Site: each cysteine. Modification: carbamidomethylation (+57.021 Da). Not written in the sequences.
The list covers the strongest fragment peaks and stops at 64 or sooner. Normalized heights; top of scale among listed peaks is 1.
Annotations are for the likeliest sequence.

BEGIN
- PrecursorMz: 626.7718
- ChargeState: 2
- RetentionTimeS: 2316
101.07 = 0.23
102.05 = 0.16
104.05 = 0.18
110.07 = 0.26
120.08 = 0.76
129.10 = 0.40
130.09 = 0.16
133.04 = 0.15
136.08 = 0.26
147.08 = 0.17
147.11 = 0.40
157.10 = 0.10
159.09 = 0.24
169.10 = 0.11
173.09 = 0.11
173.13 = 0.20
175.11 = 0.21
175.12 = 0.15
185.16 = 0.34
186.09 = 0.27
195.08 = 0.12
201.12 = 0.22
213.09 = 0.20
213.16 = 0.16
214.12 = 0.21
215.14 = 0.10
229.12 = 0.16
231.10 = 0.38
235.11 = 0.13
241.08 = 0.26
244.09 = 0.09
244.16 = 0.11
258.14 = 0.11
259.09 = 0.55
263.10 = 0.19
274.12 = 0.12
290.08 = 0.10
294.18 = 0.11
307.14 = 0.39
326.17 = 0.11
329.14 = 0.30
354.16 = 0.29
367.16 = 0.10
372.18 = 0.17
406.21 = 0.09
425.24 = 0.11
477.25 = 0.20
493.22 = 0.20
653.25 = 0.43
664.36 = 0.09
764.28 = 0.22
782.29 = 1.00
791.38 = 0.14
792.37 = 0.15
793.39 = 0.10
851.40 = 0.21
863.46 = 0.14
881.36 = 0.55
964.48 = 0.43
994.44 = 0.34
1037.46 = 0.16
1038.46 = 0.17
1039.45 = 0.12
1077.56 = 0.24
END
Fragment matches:
102.05 → a(1)
129.10 → y(1)-H2O
130.09 → y(1)-NH3
133.04 → C(cam) immonium
147.11 → y(1)
159.09 → W immonium
231.10 → a(2)
241.08 → b(2)-H2O
259.09 → b(2)
307.14 → y(2)
354.16 → b(3)-H2O
372.18 → b(3)
493.22 → y(3)
653.25 → y(4)
764.28 → y(5)-H2O
782.29 → y(5)
881.36 → y(6)
994.44 → y(7)
Best match: EELVECWCK
Confidence: 0.99
Mods: only the fixed ones; Elemental formula: C53H81N13O18S2; Calculated mass: 1251.5264 Da; Share of listed intensity explained: 43%; Cleavages seen: 7 of 8; Cleavage: one end was not made by the enzyme; Stretches of unproven order: none

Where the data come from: Biological source: Actinia fragacea. The sample: extract: SDT buffer protein extract, trypsin digest. The proteins were cleaved with trypsin. MS instrument: Q Exactive HF.